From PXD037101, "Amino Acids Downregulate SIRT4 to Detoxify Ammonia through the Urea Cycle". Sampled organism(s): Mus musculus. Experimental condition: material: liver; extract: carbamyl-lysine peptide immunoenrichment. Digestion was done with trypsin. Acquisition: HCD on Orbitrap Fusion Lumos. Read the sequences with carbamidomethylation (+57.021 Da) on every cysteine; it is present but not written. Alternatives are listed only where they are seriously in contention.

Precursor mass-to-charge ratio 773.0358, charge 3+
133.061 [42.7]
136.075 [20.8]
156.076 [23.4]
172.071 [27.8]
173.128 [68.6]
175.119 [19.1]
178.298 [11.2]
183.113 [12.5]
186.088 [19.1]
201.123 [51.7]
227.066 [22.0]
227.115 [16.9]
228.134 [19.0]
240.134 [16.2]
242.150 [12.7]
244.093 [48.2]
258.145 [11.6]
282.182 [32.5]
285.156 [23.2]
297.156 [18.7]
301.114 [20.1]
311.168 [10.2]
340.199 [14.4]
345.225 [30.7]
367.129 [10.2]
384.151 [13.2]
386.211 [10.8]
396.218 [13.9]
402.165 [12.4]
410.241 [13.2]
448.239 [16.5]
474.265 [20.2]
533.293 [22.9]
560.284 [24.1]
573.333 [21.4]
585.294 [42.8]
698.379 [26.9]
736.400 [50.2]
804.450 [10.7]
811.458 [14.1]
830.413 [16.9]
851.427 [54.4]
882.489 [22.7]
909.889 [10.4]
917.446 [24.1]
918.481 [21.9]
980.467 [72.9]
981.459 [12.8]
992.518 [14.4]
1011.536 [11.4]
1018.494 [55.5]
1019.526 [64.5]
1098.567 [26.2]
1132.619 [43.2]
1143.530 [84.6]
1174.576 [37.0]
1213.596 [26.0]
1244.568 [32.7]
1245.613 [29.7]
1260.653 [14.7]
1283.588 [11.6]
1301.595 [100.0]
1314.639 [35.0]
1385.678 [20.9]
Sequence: TVANLSGCEATDSEALIHCLR, probability 99%
Formula: C94H157N29O35S2 | Theoretical neutral mass: 2316.0838 Da | Intensity explained: 24% | Organism: Mus musculus
Matched peaks:
* 173.128 = a2
* 175.119 = y1
* 183.113 = b2-H2O
* 201.123 = b2
* 240.134 = int LSG-H2O
* 258.145 = int LSG
* 448.239 = y3
* 585.294 = y4
* 698.379 = y5
* 811.458 = y6
* 882.489 = y7
* 1011.536 = y8
* 1098.567 = y9
* 1213.596 = y10
* 1314.639 = y11
* 1385.678 = y12
Likely co-fragmented peptide: GNIQLTNSAISDALK [z=2] - b2 172.071, b3 285.156, y5 533.293, y8 804.450, y9 918.481, y11 1132.619